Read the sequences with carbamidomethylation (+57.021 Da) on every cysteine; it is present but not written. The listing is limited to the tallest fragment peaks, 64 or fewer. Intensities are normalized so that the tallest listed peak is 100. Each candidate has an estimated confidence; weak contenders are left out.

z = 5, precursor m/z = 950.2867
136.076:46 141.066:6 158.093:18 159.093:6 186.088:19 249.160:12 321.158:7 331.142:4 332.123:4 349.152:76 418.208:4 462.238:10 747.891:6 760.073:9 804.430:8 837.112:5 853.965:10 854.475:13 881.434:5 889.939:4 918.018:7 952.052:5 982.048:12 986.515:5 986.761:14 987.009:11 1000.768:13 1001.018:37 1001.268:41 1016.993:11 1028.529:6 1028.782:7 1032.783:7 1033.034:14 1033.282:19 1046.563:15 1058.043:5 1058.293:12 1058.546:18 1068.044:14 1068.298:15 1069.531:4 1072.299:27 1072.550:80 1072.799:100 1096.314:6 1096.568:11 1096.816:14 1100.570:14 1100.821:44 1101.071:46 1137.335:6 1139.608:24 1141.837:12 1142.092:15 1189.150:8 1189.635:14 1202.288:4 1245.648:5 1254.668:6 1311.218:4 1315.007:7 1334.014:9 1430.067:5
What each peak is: 418.208 (y4), 747.891 (y13²⁺), 804.430 (y14²⁺), 853.965 (y15²⁺), 918.018 (y16²⁺), 982.048 (y17²⁺), 1046.563 (y18²⁺), 1139.608 (y19²⁺), 760.073 (y19³⁺), 1189.150 (y20²⁺), 1254.668 (y21²⁺), 1311.218 (y22²⁺), 1315.007 (y32³⁺), 1334.014 (y33³⁺), 186.088 (b2), 349.152 (b3), 462.238 (b4), 1245.648 (y21-H2O²⁺), 331.142 (b3-H2O), 332.123 (b3-NH3), 158.093 (a2), 321.158 (a3), 136.076 (imm Y), 159.093 (imm W)
Hits:
1) NAYIGTQGPLENTYRDFWLMVWEQKVLVIVMTTRFEEGGR	90%
PTMs: none
Formula: C216H328N56O61S2
Calculated monoisotopic mass: 4746.3727 Da
Precursor mass error: +5.1 ppm
Cleavages seen: 16 of 39
Species: Homo sapiens
Order taken from the database: N1-A2, G5-Q7, P9-W18, V28-E36, E37-R40

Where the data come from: Organism of origin: Homo sapiens. The proteins had been digested by trypsin. The peptide ions were fragmented by HCD.